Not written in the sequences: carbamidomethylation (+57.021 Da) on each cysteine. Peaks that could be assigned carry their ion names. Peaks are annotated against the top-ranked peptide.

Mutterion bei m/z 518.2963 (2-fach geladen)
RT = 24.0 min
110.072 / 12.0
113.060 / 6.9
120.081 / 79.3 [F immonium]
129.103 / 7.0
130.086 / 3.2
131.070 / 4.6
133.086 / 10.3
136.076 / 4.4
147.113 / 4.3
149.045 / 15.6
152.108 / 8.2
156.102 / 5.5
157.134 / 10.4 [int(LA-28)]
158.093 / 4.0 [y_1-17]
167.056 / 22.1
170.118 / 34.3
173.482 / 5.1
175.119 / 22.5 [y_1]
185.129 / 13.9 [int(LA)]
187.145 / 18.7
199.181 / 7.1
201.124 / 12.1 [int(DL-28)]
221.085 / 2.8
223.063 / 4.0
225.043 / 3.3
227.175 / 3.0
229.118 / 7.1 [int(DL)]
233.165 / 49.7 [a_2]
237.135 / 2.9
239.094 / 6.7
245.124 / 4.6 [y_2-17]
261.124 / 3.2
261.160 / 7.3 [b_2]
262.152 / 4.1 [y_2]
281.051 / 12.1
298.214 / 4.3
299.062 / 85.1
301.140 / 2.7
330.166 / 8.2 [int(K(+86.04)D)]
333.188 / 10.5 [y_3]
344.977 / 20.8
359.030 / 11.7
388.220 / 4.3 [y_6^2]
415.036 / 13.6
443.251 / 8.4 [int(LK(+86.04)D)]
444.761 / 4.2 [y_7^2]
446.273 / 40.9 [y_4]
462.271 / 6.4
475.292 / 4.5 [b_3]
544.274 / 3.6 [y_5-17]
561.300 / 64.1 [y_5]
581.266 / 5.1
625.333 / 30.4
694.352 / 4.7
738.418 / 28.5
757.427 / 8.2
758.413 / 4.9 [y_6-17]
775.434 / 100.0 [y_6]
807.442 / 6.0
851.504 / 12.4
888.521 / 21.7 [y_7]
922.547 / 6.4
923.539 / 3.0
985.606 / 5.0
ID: FLK(+86.04)DLASR
Reliability: 90%
Modified residues: hydroxyisobutyrylation on K3
Theoretical neutral mass: 1034.5760 Da
Precursor error: +1.9 ppm
Matched intensity: 51%
Protein match: DNA repair nuclease/redox regulator APEX1 (Apex1, P28352)
Residues: 194-201
Species: Mus musculus
Observed mass: 1034.578 Da
Order not fixed by the main ion series: none

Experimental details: Species: Mus musculus. Proteolysis: trypsin. Mass spectrometer Q Exactive Plus, fragmentation HCD.